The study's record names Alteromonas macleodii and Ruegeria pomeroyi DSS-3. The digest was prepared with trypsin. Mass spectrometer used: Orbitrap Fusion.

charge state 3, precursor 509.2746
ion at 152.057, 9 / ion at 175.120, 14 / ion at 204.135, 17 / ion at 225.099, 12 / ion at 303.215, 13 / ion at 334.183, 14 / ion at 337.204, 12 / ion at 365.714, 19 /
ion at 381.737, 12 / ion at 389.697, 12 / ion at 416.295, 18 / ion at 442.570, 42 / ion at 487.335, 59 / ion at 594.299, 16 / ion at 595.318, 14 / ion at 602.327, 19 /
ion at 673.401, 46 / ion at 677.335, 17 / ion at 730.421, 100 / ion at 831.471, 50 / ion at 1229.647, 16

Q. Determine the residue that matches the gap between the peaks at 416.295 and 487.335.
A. Peak-to-peak difference 71.040; matches alanine (A), residue mass 71.037.

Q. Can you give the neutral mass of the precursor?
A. Evaluating 3 × (m/z − 1.00728) gives 1524.802 Da.

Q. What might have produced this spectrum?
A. LSHGQATTGGEALRK (prob. 99%)

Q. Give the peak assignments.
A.
ion	m/z
internal SH	225.099
y2	303.215
y6^2+	337.204
y7^2+	365.714
b8-H2O^2+	389.697
y3	416.295
y13^3+	442.570
y4	487.335
b6	594.299
y6	673.401
b7-H2O	677.335
y7	730.421
y8	831.471